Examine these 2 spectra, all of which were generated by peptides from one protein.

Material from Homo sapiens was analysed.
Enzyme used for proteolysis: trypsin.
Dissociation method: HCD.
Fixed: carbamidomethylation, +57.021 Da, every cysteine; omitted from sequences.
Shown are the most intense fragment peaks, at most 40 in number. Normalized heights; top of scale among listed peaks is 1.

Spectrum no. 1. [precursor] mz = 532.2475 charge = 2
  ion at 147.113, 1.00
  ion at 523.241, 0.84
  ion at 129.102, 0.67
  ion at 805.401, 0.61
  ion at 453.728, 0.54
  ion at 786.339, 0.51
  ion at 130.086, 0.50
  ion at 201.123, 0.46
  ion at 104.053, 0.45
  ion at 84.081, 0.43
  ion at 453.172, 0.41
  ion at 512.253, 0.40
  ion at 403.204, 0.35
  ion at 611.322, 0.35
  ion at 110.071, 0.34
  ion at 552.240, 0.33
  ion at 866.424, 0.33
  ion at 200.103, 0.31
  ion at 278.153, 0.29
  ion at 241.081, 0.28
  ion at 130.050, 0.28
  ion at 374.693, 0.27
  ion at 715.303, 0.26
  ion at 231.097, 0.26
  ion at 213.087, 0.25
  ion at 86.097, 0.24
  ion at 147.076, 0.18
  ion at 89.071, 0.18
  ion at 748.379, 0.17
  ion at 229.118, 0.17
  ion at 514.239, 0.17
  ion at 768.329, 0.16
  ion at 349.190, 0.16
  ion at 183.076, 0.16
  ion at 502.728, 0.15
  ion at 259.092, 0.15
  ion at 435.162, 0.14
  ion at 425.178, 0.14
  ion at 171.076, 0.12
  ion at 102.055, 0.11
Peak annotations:
y1	147.113
precursor-18(2+)	523.241
y1-18	129.102
y7	805.401
y8(2+)	453.728
b7	786.339
y1-17	130.086
imm M	104.053
imm K-17	84.081
b4	453.172
y4	512.253
y7(2+)	403.204
y5	611.322
imm H	110.071
b5	552.240
y2	278.153
b2-18	241.081
a1	130.050
y6(2+)	374.693
b6	715.303
a2	231.097
y6	748.379
b7-18	768.329
y3	349.190
b2	259.092
b4-18	435.162
a4	425.178
Peptide: (+42.01)-DTGHVYAMK 99%

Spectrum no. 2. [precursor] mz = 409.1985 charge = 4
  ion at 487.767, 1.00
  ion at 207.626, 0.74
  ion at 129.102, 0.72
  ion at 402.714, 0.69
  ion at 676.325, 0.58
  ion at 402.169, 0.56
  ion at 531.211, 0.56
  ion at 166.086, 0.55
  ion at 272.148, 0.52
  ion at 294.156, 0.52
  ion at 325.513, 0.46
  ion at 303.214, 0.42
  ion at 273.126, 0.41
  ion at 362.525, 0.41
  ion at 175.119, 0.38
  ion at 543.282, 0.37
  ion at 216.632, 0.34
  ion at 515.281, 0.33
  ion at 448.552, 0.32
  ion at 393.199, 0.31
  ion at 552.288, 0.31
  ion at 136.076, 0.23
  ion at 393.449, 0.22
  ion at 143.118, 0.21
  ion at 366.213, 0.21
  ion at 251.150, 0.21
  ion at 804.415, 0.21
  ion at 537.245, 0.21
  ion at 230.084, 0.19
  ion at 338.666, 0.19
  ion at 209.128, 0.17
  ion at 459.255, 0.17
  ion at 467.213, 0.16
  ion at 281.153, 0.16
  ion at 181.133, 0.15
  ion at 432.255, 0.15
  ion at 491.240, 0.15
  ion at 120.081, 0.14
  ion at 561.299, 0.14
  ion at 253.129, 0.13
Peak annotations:
y8(2+)	487.767
y3-18(2+)	207.626
y6(2+)	402.714
y5	676.325
b3	402.169
b4	531.211
y4-18(2+)	272.148
y8(3+)	325.513
y2	303.214
b2	273.126
y1	175.119
y4-18	543.282
y3(2+)	216.632
y9(2+)	552.288
y6	804.415
b9(2+)	537.245
y5(2+)	338.666
y7(2+)	459.255
y4(2+)	281.153
y3	432.255
y4	561.299
Peptide: (+42.01)-VMEEEGLKDEEKR 99%

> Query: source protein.
Serine/threonine-protein kinase 38 (STK38, Q15208).

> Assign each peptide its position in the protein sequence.
VMEEEGLKDEEKR (51-63), DTGHVYAMK (110-118).

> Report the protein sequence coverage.
In residues: 22 of 465, or 5%.